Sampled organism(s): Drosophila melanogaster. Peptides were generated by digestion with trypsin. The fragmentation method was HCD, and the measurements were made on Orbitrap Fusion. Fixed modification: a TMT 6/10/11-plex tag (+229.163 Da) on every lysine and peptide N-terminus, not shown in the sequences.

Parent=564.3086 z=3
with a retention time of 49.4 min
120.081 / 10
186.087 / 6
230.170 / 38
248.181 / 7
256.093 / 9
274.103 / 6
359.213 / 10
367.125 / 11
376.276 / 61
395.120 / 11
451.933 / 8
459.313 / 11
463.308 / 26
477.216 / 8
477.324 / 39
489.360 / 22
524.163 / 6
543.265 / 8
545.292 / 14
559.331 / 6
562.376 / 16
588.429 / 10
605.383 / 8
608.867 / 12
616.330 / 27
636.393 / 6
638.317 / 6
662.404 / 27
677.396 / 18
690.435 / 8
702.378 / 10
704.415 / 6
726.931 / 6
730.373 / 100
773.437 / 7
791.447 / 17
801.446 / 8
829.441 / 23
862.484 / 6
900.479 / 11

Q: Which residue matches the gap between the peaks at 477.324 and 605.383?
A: Gap: 128.059 | Match: glutamine (Q) | Residue mass: 128.059

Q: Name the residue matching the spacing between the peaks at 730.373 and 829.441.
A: A residue mass of 99.068, that of valine (V), matches the observed gap of 99.068.

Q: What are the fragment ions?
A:
y1	376.276
y2	477.324
y3	605.383
y4	662.404
y5	791.447
y6	862.484
b1	359.213
b2	545.292
b3	616.330
b4	730.373
b5	829.441
b6	900.479
y2-H2O	459.313
y5-H2O	773.437
a4	702.378
a5	801.446
AN internal	186.087
intact tag	230.170

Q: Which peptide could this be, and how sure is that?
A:
#1 EWANVAEGQTK	99%

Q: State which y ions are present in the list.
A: y1, y2, y3, y4, y5 and y6.

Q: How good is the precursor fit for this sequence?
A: Calculated m/z 564.3103 implies an error of -3.1 ppm.

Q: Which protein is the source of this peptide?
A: Apoptosis and caspase activation inhibitor, isoform A (Aven, Q9VYK8), residues 135 to 145.

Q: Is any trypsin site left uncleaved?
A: No.